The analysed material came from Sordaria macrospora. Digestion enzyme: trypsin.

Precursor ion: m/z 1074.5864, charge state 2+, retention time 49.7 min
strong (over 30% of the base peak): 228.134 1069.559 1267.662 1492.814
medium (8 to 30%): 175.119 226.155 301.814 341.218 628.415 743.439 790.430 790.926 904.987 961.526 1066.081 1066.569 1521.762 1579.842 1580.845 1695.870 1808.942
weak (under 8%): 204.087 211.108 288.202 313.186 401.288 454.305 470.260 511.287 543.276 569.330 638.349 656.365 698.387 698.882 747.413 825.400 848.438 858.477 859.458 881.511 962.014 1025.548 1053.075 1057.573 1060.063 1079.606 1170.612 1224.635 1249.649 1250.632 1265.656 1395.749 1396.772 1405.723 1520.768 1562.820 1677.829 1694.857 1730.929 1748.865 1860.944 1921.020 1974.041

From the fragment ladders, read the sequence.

The precursor's neutral mass is 2147.158 Da, given m/z 1074.5864 and charge 2+.

y series | from C-terminus | start H2O + H+ (19.018):
y1 175.119: +156.101 = R
y2 288.202: +113.083 = L/I
y3 401.288: +113.086 = L/I
y5 628.415: +227.127 = maybe A + R, or L/I + N, or Q + V; order not shown
y6 743.439: +115.024 = D
y7 858.477: +115.038 = D
y9 1069.559: +211.082 = maybe N + P; order not shown
y10 1170.612: +101.053 = T
y11 1267.662: +97.050 = P
y12 1395.749: +128.087 = K
y13 1492.814: +97.065 = P
y14 1579.842: +87.028 = S
y15 1694.857: +115.015 = D
y17 1921.020: +226.163 = possibly L/I + L/I
From the last y ion to the intact peptide (MH+): 227.15 = maybe A + R, or K + V, or L/I + N, or Q + V; order not shown

Starting from a proton (1.007), the b series reads from the N-terminus:
b2 228.134: +227.127 = maybe A + R, or L/I + N, or Q + V; order not shown
b3 341.218: +113.084 = L/I
b4 454.305: +113.087 = L/I
b5 569.330: +115.025 = D
b6 656.365: +87.035 = S
b8 881.511: +225.146 = maybe K + P; order not shown
b10 1079.606: +198.095 = maybe P + T; order not shown
b ion 1405.723: +326.117 = possibly Y + Y
b ion 1520.768: +115.045 = D

Partial sequence: [227.127 Da]LLDSPKPT[211.082 Da]DD[227.127 Da]LLR. Read L as L or I.

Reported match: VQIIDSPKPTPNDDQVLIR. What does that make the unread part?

VQ weighs 227.127, for the gap of 227.127.
PN weighs 211.096, for the gap of 211.082.
QV weighs 227.127, for the gap of 227.127.
Total: 2147.159 Da calculated, 2147.158 Da from the precursor.

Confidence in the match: confident, 99%
Fragment annotation:
175.119 y1
211.108 b2-NH3
226.155 int(PK)
228.134 b2
288.202 y2
313.186 int(SPK)
341.218 b3
401.288 y3
454.305 b4
470.260 int(QIID)
569.330 b5
628.415 y5
638.349 b6-H2O
656.365 b6
698.387 y12(2+)
743.439 y6
790.430 y14(2+)
858.477 y7
881.511 b8
961.526 b9-NH3
1066.081 prec-NH3(2+)
1069.559 y9
1079.606 b10
1170.612 y10
1249.649 y11-H2O
1250.632 y11-NH3
1267.662 y11
1395.749 y12
1405.723 b13
1492.814 y13
1520.768 b14
1562.820 y14-NH3
1579.842 y14
1580.845 y14 iso1
1677.829 y15-NH3
1694.857 y15
1860.944 b17
1921.020 y17
1974.041 b18